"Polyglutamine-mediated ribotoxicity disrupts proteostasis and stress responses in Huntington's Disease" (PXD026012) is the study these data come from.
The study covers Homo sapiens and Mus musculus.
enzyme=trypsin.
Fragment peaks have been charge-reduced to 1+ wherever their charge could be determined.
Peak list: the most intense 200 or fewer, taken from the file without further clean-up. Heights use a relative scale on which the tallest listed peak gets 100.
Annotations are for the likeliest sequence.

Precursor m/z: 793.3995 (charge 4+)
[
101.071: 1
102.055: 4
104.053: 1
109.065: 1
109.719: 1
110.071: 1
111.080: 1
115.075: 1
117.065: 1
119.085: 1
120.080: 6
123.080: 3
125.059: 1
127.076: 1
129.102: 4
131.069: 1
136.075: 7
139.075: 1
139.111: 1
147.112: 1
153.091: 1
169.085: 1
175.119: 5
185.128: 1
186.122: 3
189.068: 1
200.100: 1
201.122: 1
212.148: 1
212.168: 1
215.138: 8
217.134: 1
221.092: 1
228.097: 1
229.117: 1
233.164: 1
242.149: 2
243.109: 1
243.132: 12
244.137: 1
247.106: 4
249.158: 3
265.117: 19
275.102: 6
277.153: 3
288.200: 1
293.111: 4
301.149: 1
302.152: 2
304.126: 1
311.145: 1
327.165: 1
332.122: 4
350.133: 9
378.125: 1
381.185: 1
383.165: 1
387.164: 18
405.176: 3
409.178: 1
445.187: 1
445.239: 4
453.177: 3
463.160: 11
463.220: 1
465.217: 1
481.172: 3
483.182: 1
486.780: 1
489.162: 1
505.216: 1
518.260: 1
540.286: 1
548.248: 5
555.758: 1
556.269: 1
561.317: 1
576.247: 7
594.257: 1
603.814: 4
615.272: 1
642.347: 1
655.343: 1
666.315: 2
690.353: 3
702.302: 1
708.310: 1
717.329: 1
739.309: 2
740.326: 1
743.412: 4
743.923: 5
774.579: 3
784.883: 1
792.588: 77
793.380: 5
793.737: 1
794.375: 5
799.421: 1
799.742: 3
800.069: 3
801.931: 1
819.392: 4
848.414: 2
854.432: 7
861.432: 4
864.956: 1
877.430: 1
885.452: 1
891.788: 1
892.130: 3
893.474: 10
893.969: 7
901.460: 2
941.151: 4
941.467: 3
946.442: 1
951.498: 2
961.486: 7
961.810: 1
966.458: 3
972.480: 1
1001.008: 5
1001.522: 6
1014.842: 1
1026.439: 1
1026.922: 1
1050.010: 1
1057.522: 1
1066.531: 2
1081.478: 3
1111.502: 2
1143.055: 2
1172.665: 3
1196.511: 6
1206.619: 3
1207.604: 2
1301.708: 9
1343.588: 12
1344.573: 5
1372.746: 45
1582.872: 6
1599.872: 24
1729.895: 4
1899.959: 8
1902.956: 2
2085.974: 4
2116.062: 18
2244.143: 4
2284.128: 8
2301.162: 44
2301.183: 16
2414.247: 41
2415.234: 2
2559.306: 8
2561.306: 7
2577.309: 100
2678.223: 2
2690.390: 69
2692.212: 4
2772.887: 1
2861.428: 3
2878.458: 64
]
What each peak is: 102.055 a1, 104.053 imm. M, 136.075 imm. Y, 175.119 y1, 185.128 internal IA, 186.122 internal GK, 189.068 internal GM, 201.122 internal SL, 221.092 internal YG, 242.149 internal GLA, 249.158 internal IY-CO, 265.117 a2, 275.102 b2-H2O, 277.153 internal IY, 293.111 b2, 301.149 internal GKD, 302.152 internal GMI, 332.122 b3-H2O, 350.133 b3, 453.177 a4, 463.160 b4-H2O, 465.217 internal YGMI, 481.172 b4, 486.780 y9^2, 576.247 b5-H2O, 594.257 b5, 642.347 y12-H2O^2, 739.309 b6-H2O, 743.412 y14^2, 864.956 y16^2, 893.474 y17^2, 893.969 y17^2 M+1, 941.151 y26^3, 1001.008 y19^2, 1050.010 y20-NH3^2, 1057.522 p^3, 1172.665 y11, 1301.708 y12, 1372.746 y13, 1599.872 y15, 1899.959 y18, 2116.062 y20, 2244.143 y21, 2284.128 y22-NH3, 2301.183 y22, 2414.247 y23, 2415.234 y23 M+1, 2559.306 y24-H2O, 2577.309 y24, 2690.390 y25, 2861.428 y27-NH3, 2878.458 y27
Rank 1: EYGMIYLGKDTNGENIAESLVAEGLATRR (confidence 99%)
Modifications: none
Theoretical neutral mass: 3169.5714 Da
Precursor mass error: -0.8 ppm
Precursor neutral mass: 3169.569 Da
Residues the ladder does not order: E1-Y2, S19-L20, V21-R28